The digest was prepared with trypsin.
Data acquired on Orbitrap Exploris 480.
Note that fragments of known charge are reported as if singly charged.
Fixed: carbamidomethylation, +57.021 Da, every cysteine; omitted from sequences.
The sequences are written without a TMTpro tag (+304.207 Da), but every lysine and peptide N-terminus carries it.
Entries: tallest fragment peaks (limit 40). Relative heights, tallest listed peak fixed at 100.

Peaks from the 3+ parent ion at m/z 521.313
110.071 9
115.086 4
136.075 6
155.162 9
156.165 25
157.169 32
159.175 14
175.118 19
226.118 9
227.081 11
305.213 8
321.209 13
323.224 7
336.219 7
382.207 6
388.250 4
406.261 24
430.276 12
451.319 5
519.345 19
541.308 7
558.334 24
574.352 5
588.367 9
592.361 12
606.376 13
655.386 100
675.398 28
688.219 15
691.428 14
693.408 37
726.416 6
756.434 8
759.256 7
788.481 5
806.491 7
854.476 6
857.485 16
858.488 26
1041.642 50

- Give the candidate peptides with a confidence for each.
  TISSLTPQGVVR 99%

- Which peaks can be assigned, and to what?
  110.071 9 unassigned
115.086 4 unassigned
136.075 6 unassigned
155.162 9 unassigned
156.165 25 unassigned
157.169 32 unassigned
159.175 14 unassigned
175.118 19 y1
226.118 9 PQ internal
227.081 11 unassigned
305.213 8 cleaved tag
321.209 13 unassigned
323.224 7 unassigned
336.219 7 unassigned
382.207 6 PQGV internal
388.250 4 unassigned
406.261 24 b1
430.276 12 y4
451.319 5 unassigned
519.345 19 b2
541.308 7 y5-NH3
558.334 24 y5
574.352 5 unassigned
588.367 9 b3-H2O
592.361 12 unassigned
606.376 13 b3
655.386 100 y6
675.398 28 b4-H2O
688.219 15 unassigned
691.428 14 unassigned
693.408 37 b4
726.416 6 unassigned
756.434 8 y7
759.256 7 unassigned
788.481 5 b5-H2O
806.491 7 b5
854.476 6 unassigned
857.485 16 unassigned
858.488 26 unassigned
1041.642 50 unassigned

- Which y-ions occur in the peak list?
  y1, y4, y5, y6 and y7.

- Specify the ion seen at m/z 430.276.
  mz=430.276; ion=y4; description=the last 4 residues (GVVR), charge 1+

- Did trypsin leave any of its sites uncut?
  No, none.